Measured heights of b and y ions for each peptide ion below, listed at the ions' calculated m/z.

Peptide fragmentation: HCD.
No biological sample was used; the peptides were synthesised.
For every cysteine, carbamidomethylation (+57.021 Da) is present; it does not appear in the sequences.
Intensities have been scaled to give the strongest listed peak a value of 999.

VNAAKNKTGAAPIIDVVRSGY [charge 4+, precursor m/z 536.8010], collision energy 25
```
#1 182.08,"100" y1
#2 214.12,"90" b2
#3 239.10,"10" y2
#4 285.16,"60" b3
#5 291.16,"20" y5++
#6 326.13,"20" y3
#7 340.69,"50" y6++
#8 356.19,"30" b4
#9 375.21,"90" b12+++
#10 398.20,"30" y7++
#11 454.75,"50" y8++
#12 482.24,"150" y4
#13 488.94,"30" b15+++
#14 513.79,"260" b11++
#15 562.31,"110" b12++
#16 581.30,"549" y5
#17 598.33,"10" b6
#18 607.02,"40" b18+++
#19 618.86,"999" b13++
#20 636.03,"10" b19+++
#21 655.04,"60" b20+++
#22 675.40,"110" b14++
#23 680.37,"210" y6
#24 682.38,"10" y20+++
#25 732.91,"420" b15++
#26 782.45,"30" b16++
#27 795.40,"529" y7
#28 908.48,"70" y8
#29 1026.57,"20" b11
```

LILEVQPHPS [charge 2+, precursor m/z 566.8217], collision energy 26
```
#1 203.10,"40" y2
#2 227.18,"470" b2
#3 332.67,"10" y6++
#4 340.16,"40" y3
#5 340.26,"70" b3
#6 437.21,"250" y4
#7 453.74,"160" y8++
#8 469.30,"70" b4
#9 510.28,"30" y9++
#10 565.27,"100" y5
#11 568.37,"30" b5
#12 664.34,"280" y6
#13 696.43,"20" b6
#14 793.38,"310" y7
#15 906.47,"999" y8
#16 930.54,"10" b8
#17 1019.55,"30" y9
```

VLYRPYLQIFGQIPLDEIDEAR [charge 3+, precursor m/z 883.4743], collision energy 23
```
#1 175.12,"20" y1
#2 213.16,"10" b2
#3 490.23,"20" y4
#4 517.30,"80" b8++
#5 529.26,"330" y9++
#6 532.32,"20" b4
#7 573.84,"140" b9++
#8 585.80,"50" y10++
#9 647.37,"120" b10++
#10 675.88,"80" b11++
#11 732.35,"20" y6
#12 739.91,"250" b12++
#13 751.88,"20" y13++
#14 796.45,"270" b13++
#15 847.38,"50" y7
#16 905.52,"40" b7
#17 960.46,"30" y8
#18 1033.58,"110" b8
#19 1057.52,"999" y9
#20 1146.67,"180" b9
#21 1170.60,"60" y10
#22 1293.74,"50" b10
#23 1350.76,"30" b11
#24 1355.68,"50" y12
#25 1478.82,"100" b12
#26 1502.75,"30" y13
#27 1591.90,"110" b13
```

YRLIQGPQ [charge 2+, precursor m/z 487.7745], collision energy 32
```
#1 147.08,"190" y1
#2 244.13,"829" y2
#3 301.15,"380" y3
#4 320.17,"140" b2
#5 429.21,"40" y4
#6 433.26,"110" b3
#7 546.34,"350" b4
#8 674.40,"729" b5
#9 731.42,"999" b6
```